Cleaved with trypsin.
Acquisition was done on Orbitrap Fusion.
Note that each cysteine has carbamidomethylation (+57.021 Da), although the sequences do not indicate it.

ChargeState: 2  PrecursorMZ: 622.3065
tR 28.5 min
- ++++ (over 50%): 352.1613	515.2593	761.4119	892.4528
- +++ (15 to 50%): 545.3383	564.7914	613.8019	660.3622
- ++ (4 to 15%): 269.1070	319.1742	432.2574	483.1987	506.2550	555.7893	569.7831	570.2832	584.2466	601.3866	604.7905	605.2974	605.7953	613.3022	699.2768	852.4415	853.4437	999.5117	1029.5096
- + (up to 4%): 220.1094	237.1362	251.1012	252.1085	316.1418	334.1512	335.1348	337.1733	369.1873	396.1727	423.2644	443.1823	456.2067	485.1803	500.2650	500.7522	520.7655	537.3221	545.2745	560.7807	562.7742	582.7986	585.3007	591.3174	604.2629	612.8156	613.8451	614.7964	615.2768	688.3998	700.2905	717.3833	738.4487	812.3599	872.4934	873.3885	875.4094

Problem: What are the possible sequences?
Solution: DVHMTDLISGR
Estimated probability: 99%

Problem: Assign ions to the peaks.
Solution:
  269.11 int(HM)
  319.17 y(3)
  334.15 b(3)-H2O
  352.16 b(3)
  432.26 y(4)
  483.20 b(4)
  485.18 int(HMTD)
  506.26 y(9)-H2O^2
  515.26 y(9)^2
  545.34 y(5)
  555.79 y(10)-H2O^2
  564.79 y(10)^2
  584.25 b(5)
  613.30 p-H2O^2
  613.80 p-NH3^2
  660.36 y(6)
  699.28 b(6)
  761.41 y(7)
  812.36 b(7)
  892.45 y(8)
  1029.51 y(9)